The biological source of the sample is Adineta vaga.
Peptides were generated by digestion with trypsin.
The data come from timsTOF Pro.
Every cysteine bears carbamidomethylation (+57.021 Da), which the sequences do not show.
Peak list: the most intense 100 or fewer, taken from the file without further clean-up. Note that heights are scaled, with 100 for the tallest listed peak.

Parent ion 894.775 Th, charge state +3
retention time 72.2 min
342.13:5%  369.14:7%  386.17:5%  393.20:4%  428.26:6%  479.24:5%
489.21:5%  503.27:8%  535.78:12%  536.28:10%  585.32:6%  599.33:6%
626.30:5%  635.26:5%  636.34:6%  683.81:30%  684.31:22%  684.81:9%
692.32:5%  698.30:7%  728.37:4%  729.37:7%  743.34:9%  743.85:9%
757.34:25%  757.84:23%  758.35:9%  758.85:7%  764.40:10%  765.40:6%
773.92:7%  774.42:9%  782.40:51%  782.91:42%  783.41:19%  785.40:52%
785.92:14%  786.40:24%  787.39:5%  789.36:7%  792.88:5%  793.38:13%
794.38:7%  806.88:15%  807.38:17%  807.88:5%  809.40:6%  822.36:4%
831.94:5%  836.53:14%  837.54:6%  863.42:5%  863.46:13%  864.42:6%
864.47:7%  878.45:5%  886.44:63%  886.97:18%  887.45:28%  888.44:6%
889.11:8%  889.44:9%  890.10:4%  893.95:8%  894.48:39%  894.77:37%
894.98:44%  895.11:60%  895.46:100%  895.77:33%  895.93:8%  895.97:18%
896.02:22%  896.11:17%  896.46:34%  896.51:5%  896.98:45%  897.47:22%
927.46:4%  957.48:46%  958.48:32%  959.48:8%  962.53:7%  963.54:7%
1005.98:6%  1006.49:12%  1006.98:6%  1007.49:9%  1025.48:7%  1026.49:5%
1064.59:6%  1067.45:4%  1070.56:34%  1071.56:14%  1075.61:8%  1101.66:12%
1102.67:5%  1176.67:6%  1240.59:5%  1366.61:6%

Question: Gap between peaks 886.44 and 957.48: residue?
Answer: The gap equals 71.04 and corresponds to alanine (A), which has a residue mass of 71.04.

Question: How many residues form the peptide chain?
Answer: It has 23 residues.

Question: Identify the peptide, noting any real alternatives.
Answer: WLMLQHDTPEDFVIATGETHSVR, 99%

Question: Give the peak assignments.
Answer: 342.13 is int PED, 393.20 is y7++, 479.24 is y9++, 535.78 is y10++, 536.28 is y10++ isotope, 585.32 is y11++, 599.33 is y5, 626.30 is b10++, 683.81 is b11++, 684.31 is b11++ isotope, 684.81 is b11++ 2nd isotope, 728.37 is y6, 757.34 is b12++, 757.84 is b12++ isotope, 758.35 is b12++ 2nd isotope, 758.85 is b12++ 3rd isotope, 785.40 is y7, 786.40 is y7 isotope, 806.88 is b13++, 807.38 is b13++ isotope, 807.88 is b13++ 2nd isotope, 809.40 is b6, 863.42 is b14++, 886.44 is y8, 887.45 is y8 isotope, 889.11 is precursor-NH3+++, 889.44 is precursor-NH3+++ isotope, 894.77 is precursor+++, 895.11 is precursor+++ isotope, 957.48 is y9, 958.48 is y9 isotope, 959.48 is y9 2nd isotope, 1005.98 is y18++, 1006.49 is y18++ isotope, 1006.98 is y18++ 2nd isotope, 1007.49 is y18++ 3rd isotope, 1025.48 is b8, 1026.49 is b8 isotope, 1070.56 is y10, 1071.56 is y10 isotope, 1366.61 is b11

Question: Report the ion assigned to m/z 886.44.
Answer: m/z: 886.44 | Ion: y8 | Description: the last 8 residues (TGETHSVR), charge 1+

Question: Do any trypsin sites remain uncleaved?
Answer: Zero missed sites.

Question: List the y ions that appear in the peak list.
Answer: y5, y6, y7, y8, y9, y10, y11 and y18.

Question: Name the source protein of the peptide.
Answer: GDP-mannose 4,6-dehydratase (EDS130_LOCUS10128, A0A814A2R2, Adineta ricciae), residues 253 to 275; the same sequence is also encoded elsewhere (other genes: 7).